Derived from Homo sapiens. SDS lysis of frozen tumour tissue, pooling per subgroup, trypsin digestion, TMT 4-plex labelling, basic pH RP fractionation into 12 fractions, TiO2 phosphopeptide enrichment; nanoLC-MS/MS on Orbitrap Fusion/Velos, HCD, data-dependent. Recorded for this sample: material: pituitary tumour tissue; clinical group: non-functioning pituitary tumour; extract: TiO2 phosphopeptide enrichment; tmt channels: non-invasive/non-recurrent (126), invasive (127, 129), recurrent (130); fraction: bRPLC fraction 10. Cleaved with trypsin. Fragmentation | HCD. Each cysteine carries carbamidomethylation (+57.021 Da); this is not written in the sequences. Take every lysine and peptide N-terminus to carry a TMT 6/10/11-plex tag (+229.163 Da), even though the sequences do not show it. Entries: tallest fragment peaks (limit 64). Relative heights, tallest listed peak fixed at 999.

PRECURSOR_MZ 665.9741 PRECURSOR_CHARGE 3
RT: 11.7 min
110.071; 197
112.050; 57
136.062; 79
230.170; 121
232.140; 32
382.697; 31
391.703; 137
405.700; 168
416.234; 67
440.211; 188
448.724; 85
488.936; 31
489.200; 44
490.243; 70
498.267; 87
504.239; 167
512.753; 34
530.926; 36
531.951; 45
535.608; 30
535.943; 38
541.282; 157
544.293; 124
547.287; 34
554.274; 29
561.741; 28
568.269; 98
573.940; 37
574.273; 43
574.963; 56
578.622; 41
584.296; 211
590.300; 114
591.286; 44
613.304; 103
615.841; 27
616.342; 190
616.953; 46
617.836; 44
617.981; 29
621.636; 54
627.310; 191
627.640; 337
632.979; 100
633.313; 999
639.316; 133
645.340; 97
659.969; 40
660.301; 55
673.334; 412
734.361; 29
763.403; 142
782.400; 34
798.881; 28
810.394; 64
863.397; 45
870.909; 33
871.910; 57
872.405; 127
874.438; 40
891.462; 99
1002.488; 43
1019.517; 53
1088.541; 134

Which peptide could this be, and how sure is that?
GEQEHS(ph)QQKEEE
Estimated probability: 99%
Could also be: none in contention

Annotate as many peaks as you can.
- y4, 763.40
- y5, 891.46
- y6, 1019.52
- b2, 416.23
- b3, 544.29
- b4, 673.33
- b5, 810.39
- b5²⁺, 405.70
- b6²⁺, 489.20
- y5-NH3, 874.44
- y6-NH3, 1002.49
- y7-H3PO4, 1088.54
- y8-H3PO4²⁺, 613.30
- b6-H3PO4²⁺, 440.21
- b7-H3PO4²⁺, 504.24
- b8-H3PO4²⁺, 568.27
- a4, 645.34
- a5, 782.40
- precursor-H3PO4³⁺, 633.31
- precursor-H2O³⁺, 659.97
- precursor-NH3³⁺, 660.30
- immonium H, 110.07
- intact tag, 230.17